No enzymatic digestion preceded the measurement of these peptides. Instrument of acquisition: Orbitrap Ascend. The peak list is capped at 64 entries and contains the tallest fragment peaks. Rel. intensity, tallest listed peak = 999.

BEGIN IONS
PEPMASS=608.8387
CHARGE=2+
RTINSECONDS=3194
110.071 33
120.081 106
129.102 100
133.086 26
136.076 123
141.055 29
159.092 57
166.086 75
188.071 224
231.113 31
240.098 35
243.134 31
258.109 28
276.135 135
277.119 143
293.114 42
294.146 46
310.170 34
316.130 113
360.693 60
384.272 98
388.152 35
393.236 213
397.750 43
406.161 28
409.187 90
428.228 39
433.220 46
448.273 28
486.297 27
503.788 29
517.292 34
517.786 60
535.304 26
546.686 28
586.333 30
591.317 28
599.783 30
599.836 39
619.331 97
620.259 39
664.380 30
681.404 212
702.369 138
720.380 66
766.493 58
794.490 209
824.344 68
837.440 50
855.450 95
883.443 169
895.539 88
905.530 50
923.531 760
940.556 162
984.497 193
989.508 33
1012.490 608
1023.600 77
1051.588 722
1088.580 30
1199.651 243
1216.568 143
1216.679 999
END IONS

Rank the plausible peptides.
KVRPAELEQF, probability 99%

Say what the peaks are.
166.086 y1+, 294.146 y2+, 989.508 y8+, 1088.580 y9+, 384.272 b3+, 681.404 b6+, 794.490 b7+, 397.750 b7++, 923.531 b8+, 1051.588 b9+, 276.135 y2-H2O+, 277.119 y2-NH3+, 406.161 y3-NH3+, 664.380 b6-NH3+, 905.530 b8-H2O+, 517.292 b9-H2O++, 517.786 b9-NH3++, 766.493 a7+, 895.539 a8+, 1023.600 a9+, 599.836 precursor-H2O++, 120.081 F immonium

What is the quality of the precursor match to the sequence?
Against the calculated m/z of 608.8379, the error is +1.4 ppm.

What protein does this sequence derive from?
Band 4.1-like protein 2 (EPB41L2, O43491), residues 458 to 467.